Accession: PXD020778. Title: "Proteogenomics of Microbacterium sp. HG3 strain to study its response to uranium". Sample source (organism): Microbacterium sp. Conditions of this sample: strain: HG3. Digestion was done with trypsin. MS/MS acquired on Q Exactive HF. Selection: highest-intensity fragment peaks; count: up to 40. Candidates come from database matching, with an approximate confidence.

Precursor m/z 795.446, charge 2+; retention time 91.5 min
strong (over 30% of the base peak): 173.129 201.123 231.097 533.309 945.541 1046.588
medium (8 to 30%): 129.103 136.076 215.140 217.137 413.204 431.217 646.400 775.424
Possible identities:
#1 TVTELTGIEIPFAAK	0.99
Mods: none; Calculated mass: 1588.8712 Da; Bonds covered: 5 of 14; Neutral mass: 1588.877 Da; Order taken from the database: T1-V2, T3-E4, G7-I10, P11-K15
Peak identities: [(129.10, "y1-H2O"), (173.13, "a2"), (201.12, "b2"), (215.14, "int(LT)"), (231.10, "int(TE)"), (413.20, "b4-H2O"), (431.22, "b4"), (533.31, "y5"), (945.54, "y9"), (1046.59, "y10")]